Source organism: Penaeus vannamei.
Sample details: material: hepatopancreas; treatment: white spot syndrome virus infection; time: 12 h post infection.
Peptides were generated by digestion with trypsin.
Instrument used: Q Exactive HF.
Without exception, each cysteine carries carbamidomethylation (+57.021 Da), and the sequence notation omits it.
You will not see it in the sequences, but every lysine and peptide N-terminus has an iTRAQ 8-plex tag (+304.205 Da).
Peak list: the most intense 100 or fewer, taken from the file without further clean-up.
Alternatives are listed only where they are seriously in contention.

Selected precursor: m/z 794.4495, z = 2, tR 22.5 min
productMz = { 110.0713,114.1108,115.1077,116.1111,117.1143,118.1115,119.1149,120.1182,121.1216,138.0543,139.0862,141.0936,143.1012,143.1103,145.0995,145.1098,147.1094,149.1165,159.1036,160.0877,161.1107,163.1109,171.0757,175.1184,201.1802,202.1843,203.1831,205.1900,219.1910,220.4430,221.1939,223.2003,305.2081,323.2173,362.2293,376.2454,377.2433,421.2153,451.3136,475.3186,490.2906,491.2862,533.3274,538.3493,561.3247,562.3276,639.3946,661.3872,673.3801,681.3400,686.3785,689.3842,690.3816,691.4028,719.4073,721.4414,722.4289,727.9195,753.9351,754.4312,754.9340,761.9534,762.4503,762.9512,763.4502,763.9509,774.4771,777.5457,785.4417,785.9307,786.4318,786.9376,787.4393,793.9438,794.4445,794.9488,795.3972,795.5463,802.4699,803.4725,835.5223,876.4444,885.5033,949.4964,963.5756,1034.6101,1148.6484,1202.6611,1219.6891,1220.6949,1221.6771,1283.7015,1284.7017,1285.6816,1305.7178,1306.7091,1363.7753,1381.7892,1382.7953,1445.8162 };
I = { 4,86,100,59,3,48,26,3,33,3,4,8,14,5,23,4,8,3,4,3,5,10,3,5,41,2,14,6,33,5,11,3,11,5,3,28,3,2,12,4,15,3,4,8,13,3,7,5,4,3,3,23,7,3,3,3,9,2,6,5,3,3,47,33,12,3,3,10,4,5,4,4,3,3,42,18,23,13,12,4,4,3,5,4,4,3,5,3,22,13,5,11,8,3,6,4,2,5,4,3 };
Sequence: ANAQLM(ox)TSK
Posterior probability: 99%
PTMs: oxidation on M6
Chemical formula: C53[13C]14H118N18[15N]2O21S
Mass error: -4.2 ppm
Matched intensity: 63%
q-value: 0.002
Protein match: Putative adenosine deaminase CECR1-like (C7M84_016425, A0A3R7MMM0)
Protein's organism: Penaeus vannamei
Observed mass: 1586.884 Da
Peak assignments: [(114.11, "reporter ion"), (115.11, "reporter ion"), (116.11, "reporter ion"), (117.11, "reporter ion"), (118.11, "reporter ion"), (119.11, "reporter ion"), (120.12, "reporter ion"), (121.12, "reporter ion"), (305.21, "cleaved tag"), (376.25, "b1"), (451.31, "y1"), (490.29, "b2"), (533.33, "a3"), (538.35, "y2"), (561.32, "b3"), (562.33, "b3 isotope"), (639.39, "y3"), (661.39, "a4"), (689.38, "b4"), (690.38, "b4 isotope"), (722.43, "y4-CH4SO"), (762.45, "p-CH4SO(2+)"), (762.95, "p-CH4SO(2+) isotope"), (763.45, "p-CH4SO(2+) 2nd isotope"), (763.95, "p-CH4SO(2+) 3rd isotope"), (774.48, "a5"), (785.44, "p-H2O(2+)"), (785.93, "p-NH3(2+)"), (786.43, "p-NH3(2+) isotope"), (786.94, "p-NH3(2+) 2nd isotope"), (787.44, "p-NH3(2+) 3rd isotope"), (794.44, "p(2+)"), (794.95, "p(2+) isotope"), (802.47, "b5"), (803.47, "b5 isotope"), (885.50, "b6-CH4SO"), (949.50, "b6"), (963.58, "y6-CH4SO"), (1034.61, "y7-CH4SO"), (1148.65, "y8-CH4SO")]